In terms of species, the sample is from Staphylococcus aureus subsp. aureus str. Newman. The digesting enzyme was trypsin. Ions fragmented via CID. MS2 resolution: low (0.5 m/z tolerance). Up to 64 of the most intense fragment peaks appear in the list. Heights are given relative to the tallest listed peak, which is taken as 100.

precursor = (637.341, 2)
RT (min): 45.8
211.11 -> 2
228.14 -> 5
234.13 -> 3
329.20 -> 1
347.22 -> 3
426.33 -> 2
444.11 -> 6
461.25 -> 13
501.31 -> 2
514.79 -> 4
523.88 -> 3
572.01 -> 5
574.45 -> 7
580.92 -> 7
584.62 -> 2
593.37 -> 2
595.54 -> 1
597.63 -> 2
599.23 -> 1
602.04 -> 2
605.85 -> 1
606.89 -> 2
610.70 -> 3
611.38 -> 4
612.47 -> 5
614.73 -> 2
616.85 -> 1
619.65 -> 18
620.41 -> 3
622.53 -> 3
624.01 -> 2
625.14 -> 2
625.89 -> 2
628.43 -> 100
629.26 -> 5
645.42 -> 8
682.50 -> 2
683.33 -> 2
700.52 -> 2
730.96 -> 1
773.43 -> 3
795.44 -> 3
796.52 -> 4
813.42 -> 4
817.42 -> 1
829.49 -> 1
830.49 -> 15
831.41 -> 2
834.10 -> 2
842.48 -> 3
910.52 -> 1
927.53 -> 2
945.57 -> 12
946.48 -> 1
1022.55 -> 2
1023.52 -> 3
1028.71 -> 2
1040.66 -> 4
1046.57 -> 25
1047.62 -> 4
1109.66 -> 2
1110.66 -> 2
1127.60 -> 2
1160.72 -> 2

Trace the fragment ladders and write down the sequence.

The uncharged mass of the precursor at m/z 637.341 (2+) is 1272.667 Da.

y ions: C-terminus first, starting mass water plus a proton (19.018):
y2 234.13: +215.11 = possibly K/Q + S, or N + T (order not shown)
y3 347.22: +113.09 = L/I
y4 461.25: +114.03 = N
y5 574.45: +113.20 = L/I
y6 645.42: +70.97 = A
y7 773.43: +128.01 = K/Q
y8 830.49: +57.06 = G
y9 945.57: +115.08 = D
y10 1046.57: +101.00 = T
y11 1160.72: +114.15 = N
Subtract the last y ion from the whole peptide (MH+): 112.95 = L/I

b ladder (N-terminus first), start = proton (1.007):
b2 228.14: +227.13 = possibly A + R, or K/Q + V, or L/I + N (order not shown)
b ion 1040.66: +812.52 = residues left unassigned
b ion 1127.60: +86.94 = S
From the final b ion to the whole peptide (MH+ minus water): 128.06 = K/Q

The assignment is INTDGQALNLSK, and calculation gives its mass as 1272.667 Da. The steps do not tell L from I or K from Q, so the letters chosen there are not shown by the ladders.

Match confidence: high
Fragment matches: 228.14 b2 | 234.13 y2 | 347.22 y3 | 426.33 b4-H2O | 461.25 y4 | 514.79 y10-H2O++ | 523.88 y10++ | 574.45 y5 | 580.92 y11++ | 611.38 b6-H2O | 628.43 precursor-H2O++ | 645.42 y6 | 683.33 b7-NH3 | 773.43 y7 | 795.44 b8-H2O | 796.52 b8-NH3 | 830.49 y8 | 831.41 y8 13C | 945.57 y9 | 946.48 y9 13C | 1023.52 b10-NH3 | 1040.66 b10 | 1046.57 y10 | 1047.62 y10 13C | 1127.60 b11 | 1160.72 y11